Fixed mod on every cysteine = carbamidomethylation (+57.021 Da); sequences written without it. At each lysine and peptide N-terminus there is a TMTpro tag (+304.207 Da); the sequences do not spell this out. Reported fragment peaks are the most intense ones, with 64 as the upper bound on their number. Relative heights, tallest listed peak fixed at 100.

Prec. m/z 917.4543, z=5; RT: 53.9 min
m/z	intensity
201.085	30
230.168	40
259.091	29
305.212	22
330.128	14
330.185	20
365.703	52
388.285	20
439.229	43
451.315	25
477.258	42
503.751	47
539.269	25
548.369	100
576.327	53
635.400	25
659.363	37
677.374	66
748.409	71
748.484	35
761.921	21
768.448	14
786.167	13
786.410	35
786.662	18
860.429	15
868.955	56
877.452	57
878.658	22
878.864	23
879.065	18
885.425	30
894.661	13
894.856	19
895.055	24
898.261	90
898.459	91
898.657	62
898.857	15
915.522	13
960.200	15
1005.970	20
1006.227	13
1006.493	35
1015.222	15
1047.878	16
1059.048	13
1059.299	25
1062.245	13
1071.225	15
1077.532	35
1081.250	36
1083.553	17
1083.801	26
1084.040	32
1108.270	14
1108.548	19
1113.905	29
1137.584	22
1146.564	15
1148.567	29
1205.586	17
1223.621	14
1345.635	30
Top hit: GDVTAEEAAGAS[+79.9663]PAKANGQENGHVKS[+79.9663]NGDLSPK - 0.98
Calculated mass: 4582.2848 Da; Bond coverage: 13 of 32
Peak annotations: 451.315 (y1 +K); 548.369 (y2 +P); 635.400 (y3 +S); 748.484 (y4 +L); 477.258 (b2 +GD); 576.327 (b3 +V); 677.374 (b4 +T); 748.409 (b5 +A); 877.452 (b6 +E); 1006.493 (b7 +E); 1077.532 (b8 +A); 1148.567 (b9 +A); 1205.586 (b10 +G); 768.448 (y9-98^2+); 659.363 (b4-18); 1345.635 (b12-98); 1146.564 (precursor^4+); 330.128 (int. AEE); 305.212 (whole tag)

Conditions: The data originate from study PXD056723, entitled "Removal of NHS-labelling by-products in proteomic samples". Species in the dataset: Homo sapiens and Bos taurus. Sample conditions: strain: Expi293; material: cell line tryptic peptides; treatment: pooled quench conditions; extract: phosphopeptide enriched (Zr IMAC); pooled channels: Tris, hydroxylamine, methylamine quench. The peptides result from digestion with trypsin. The measurements used Orbitrap Ascend as the mass spectrometer and HCD for fragmentation.